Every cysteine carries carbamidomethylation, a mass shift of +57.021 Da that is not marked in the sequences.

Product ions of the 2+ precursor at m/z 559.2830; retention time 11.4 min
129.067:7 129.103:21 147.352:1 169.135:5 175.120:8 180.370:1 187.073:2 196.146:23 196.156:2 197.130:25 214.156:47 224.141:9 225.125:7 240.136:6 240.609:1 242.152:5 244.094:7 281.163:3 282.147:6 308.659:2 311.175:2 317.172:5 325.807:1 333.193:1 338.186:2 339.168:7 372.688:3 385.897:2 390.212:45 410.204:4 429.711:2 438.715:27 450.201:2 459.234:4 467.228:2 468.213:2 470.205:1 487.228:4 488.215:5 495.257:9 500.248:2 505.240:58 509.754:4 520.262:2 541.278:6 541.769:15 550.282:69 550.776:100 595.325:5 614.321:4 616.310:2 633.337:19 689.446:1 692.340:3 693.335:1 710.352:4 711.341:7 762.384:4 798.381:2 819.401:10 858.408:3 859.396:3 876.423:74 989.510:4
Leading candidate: QIGGEKN[Deamidated]GGTR, probability 0.99
Mods: deamidation on N7
Share of listed intensity explained: 80%
Bond coverage: 9 of 10
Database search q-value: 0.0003
Source protein: Large ribosomal subunit protein eL6 (LOC113503104, A0A7E5WJ27)
Residues: 74-84
Order not shown by the fragments: G9-T10
Annotated peaks:
129.067 7 n/a
129.103 21 n/a
147.352 1 n/a
169.135 5 n/a
175.120 8 y1
180.370 1 n/a
187.073 2 internal GE
196.146 23 n/a
196.156 2 n/a
197.130 25 n/a
214.156 47 a2
224.141 9 b2-H2O
225.125 7 b2-NH3
240.136 6 n/a
240.609 1 n/a
242.152 5 b2
244.094 7 internal GGE
281.163 3 b3-H2O
282.147 6 b3-NH3
308.659 2 y6-NH3++
311.175 2 n/a
317.172 5 y6++
325.807 1 n/a
333.193 1 y3
338.186 2 b4-H2O
339.168 7 b4-NH3
372.688 3 y7-H2O++
385.897 2 n/a
390.212 45 y4
410.204 4 y8++
429.711 2 y9-H2O++
438.715 27 y9++
450.201 2 n/a
459.234 4 n/a
467.228 2 b5-H2O
468.213 2 b5-NH3
470.205 1 n/a
487.228 4 y5-H2O
488.215 5 y5-NH3
495.257 9 y10++
500.248 2 n/a
505.240 58 y5
509.754 4 n/a
520.262 2 n/a
541.278 6 n/a
541.769 15 n/a
550.282 69 precursor-H2O++
550.776 100 precursor-NH3++
595.325 5 b6-H2O
614.321 4 n/a
616.310 2 y6-NH3
633.337 19 y6
689.446 1 n/a
692.340 3 n/a
693.335 1 n/a
710.352 4 b7-H2O
711.341 7 b7-NH3
762.384 4 y7
798.381 2 n/a
819.401 10 y8
858.408 3 y9-H2O
859.396 3 y9-NH3
876.423 74 y9
989.510 4 y10

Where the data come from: The origin of the sample is Trichoplusia ni. Conditions of this sample: strain: High Five cells; material: purified recombinant human UBR4/KCMF1/CALM1 complex with copurified insect proteins; extract: HisTrap affinity and size-exclusion purification. Peptides were produced with trypsin as the protease. Instrument: Orbitrap Exploris 480; fragmentation: HCD.